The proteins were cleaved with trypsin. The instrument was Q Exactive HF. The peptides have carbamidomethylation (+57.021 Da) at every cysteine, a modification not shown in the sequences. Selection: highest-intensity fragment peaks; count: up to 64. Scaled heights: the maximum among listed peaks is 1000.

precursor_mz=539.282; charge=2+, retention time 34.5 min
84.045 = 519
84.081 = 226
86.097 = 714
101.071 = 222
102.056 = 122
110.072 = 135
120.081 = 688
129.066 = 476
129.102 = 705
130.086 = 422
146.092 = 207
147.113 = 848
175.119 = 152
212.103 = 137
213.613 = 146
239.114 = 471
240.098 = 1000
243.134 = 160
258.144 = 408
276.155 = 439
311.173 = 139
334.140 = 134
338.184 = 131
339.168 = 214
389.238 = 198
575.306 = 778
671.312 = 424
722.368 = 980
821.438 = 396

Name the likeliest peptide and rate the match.
QQVFGEIEK
Estimated probability: 99%

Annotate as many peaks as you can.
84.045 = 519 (imm(E-H2O))
84.081 = 226 (imm(K-NH3))
86.097 = 714 (imm(L/I))
101.071 = 222 (a1+)
102.056 = 122 (imm(E))
110.072 = 135 (unassigned)
120.081 = 688 (imm(F))
129.066 = 476 (unassigned)
129.102 = 705 (y1-H2O+)
130.086 = 422 (y1-NH3+)
146.092 = 207 (unassigned)
147.113 = 848 (y1+)
175.119 = 152 (unassigned)
212.103 = 137 (unassigned)
213.613 = 146 (unassigned)
239.114 = 471 (b2-H2O+)
240.098 = 1000 (b2-NH3+)
243.134 = 160 (EI internal)
258.144 = 408 (y2-H2O+)
276.155 = 439 (y2+)
311.173 = 139 (unassigned)
334.140 = 134 (FGE internal)
338.184 = 131 (b3-H2O+)
339.168 = 214 (b3-NH3+)
389.238 = 198 (y3+)
575.306 = 778 (y5+)
671.312 = 424 (b6-H2O+)
722.368 = 980 (y6+)
821.438 = 396 (y7+)

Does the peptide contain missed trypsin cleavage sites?
None.

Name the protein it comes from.
3-hydroxyacyl-CoA dehydrogenase (MLI01_19590, A0A4Y4B9V7, Microbacterium maritypicum), residues 441 to 449; the same sequence is also encoded elsewhere (other genes: 3).

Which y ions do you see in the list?
y1, y2, y3, y5, y6 and y7.

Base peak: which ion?
m/z 240.098: b2-NH3+, the first 2 residues (QQ), charge 1+ after loss of ammonia.